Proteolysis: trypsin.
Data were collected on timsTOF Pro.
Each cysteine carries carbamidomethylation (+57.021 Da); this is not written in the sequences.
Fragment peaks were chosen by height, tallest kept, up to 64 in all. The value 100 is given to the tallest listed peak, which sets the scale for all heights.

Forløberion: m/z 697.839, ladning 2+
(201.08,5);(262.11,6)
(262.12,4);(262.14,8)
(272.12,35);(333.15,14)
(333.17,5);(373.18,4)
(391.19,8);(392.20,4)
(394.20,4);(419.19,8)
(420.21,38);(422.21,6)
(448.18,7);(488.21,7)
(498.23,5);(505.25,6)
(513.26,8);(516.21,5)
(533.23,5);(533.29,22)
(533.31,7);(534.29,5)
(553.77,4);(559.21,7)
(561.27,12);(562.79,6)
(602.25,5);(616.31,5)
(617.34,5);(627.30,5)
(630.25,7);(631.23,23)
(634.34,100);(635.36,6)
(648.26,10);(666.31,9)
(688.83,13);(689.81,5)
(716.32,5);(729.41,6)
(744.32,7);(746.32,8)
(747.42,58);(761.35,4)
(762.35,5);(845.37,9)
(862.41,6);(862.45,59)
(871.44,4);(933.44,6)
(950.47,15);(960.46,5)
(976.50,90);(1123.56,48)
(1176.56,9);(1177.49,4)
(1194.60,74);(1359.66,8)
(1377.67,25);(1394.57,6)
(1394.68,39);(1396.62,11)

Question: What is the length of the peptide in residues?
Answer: Length: 13 residues.

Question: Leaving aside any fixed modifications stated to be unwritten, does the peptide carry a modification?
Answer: No modification to report.

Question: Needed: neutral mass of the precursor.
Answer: It comes to 1393.663 Da, via (m/z − 1.00728) × 2.

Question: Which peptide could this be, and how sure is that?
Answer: AEAFNDITLSADK
Match confidence: 0.99

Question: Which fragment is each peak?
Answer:
| m/z | ion |
|---|---|
| 634.34 | y6 |
| 976.50 | y9 |
| 1194.60 | y11 |
| 862.45 | y8 |
| 747.42 | y7 |
| 1123.56 | y10 |
| 1394.68 | p |
| 420.21 | y4 |
| 272.12 | b3 |
| 631.23 | b6-17 |
| 533.29 | y5 |
| 333.15 | AFN internal |
| 688.83 | p-18^2+ |
| 648.26 | b6 |
| 845.37 | b8-17 |
| 419.19 | b4 |
| 262.14 | y2 |
| 630.25 | b6-18 |
| 744.32 | b7-17 |
| 448.18 | AFND internal |
| 862.41 | b8 |
| 729.41 | y7-18 |
| 333.17 | y3 |
| 516.21 | b5-17 |
| 201.08 | b2 |
| 533.23 | b5 |
| 761.35 | b7 |
| 262.12 | FN internal |
| 553.77 | y10-17^2+ |

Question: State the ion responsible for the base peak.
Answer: The peak at m/z 634.34 belongs to y6, i.e. the last 6 residues (TLSADK), charge 1+.

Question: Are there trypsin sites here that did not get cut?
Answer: Zero missed sites.